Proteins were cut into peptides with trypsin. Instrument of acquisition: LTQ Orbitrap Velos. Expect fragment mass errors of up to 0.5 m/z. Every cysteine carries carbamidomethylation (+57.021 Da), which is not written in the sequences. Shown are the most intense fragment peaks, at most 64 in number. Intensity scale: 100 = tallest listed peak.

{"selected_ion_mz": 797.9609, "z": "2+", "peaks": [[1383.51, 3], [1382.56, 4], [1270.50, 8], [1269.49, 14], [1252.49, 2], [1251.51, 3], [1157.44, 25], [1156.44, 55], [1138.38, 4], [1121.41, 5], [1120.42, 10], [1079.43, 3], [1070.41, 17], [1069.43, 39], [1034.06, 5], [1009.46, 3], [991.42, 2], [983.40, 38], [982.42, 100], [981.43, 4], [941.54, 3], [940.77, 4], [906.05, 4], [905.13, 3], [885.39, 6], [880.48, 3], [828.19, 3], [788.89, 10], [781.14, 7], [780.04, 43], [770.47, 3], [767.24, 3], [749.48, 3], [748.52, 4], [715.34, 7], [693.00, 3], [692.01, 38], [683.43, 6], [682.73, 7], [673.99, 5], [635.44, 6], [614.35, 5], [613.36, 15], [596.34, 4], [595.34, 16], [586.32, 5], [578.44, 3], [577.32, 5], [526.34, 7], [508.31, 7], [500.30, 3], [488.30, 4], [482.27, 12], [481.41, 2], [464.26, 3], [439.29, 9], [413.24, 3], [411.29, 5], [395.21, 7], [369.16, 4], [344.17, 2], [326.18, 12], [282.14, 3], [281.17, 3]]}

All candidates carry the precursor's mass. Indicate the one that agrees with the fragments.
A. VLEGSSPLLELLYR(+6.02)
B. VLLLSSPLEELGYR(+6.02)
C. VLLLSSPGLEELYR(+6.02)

C, which is VLLLSSPGLEELYR(+6.02). Count of matched b and y ions: 6 for A, 16 for B and 23 for C.

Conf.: 99%
Fragment ions:
m/z 344.17: y2
m/z 586.32: y4
m/z 715.34: y5
m/z 885.39: y7
m/z 982.42: y8
m/z 1069.43: y9
m/z 1156.44: y10
m/z 1269.49: y11
m/z 635.44: y11²⁺
m/z 692.01: y12²⁺
m/z 748.52: y13²⁺
m/z 326.18: b3
m/z 439.29: b4
m/z 526.34: b5
m/z 613.36: b6
m/z 880.48: b9
m/z 1009.46: b10
m/z 508.31: b5-H2O
m/z 595.34: b6-H2O
m/z 1120.42: b11-H2O
m/z 411.29: a4
m/z 788.89: precursor-H2O²⁺
m/z 614.35: b6 iso1
m/z 983.40: y8 iso1
m/z 1070.41: y9 iso1
m/z 1121.41: b11-H2O iso1
m/z 1157.44: y10 iso1
m/z 1270.50: y11 iso1